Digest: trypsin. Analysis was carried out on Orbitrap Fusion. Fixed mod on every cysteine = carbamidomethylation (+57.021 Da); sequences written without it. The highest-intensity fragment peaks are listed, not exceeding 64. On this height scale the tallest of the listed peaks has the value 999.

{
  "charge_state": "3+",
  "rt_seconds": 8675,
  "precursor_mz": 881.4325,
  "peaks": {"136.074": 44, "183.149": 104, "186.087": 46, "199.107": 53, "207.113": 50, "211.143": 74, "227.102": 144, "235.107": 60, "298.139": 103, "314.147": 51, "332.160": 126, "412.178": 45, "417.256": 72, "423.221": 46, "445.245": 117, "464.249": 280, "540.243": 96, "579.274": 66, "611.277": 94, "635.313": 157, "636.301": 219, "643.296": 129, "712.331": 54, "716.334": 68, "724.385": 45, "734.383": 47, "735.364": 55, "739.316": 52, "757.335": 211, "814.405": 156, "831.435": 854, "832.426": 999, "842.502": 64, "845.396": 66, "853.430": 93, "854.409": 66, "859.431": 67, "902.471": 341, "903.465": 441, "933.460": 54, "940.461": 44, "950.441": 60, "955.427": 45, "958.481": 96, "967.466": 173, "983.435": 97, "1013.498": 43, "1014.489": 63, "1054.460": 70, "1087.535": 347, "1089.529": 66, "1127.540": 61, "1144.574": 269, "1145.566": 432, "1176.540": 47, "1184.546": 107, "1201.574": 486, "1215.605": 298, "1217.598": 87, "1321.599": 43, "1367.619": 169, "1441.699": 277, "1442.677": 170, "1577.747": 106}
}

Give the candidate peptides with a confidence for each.
YAPLPDSTLENPEAGGQAPVGNGPYK
Probability: 99%

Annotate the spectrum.
- imm Y, 136.074
- int. PL-CO, 183.149
- int. GQ, 186.087
- int. PE-CO, 199.107
- a2+, 207.113
- int. PL, 211.143
- int. PE, 227.102
- b2+, 235.107
- int. PEA, 298.139
- b3-H2O+, 314.147
- b3+, 332.160
- int. PLPD, 423.221
- b4+, 445.245
- y4+, 464.249
- int. PEAGGQ, 540.243
- y6+, 635.313
- int. PDSTLE, 643.296
- y7+, 734.383
- y8-NH3+, 814.405
- y8+, 831.435
- b8+, 845.396
- y9+, 902.471
- b9+, 958.481
- y10-NH3+, 1013.498
- b10+, 1087.535
- y12-NH3+, 1127.540
- y12+, 1144.574
- b11-NH3+, 1184.546
- b11+, 1201.574
- y13+, 1215.605
- y15+, 1441.699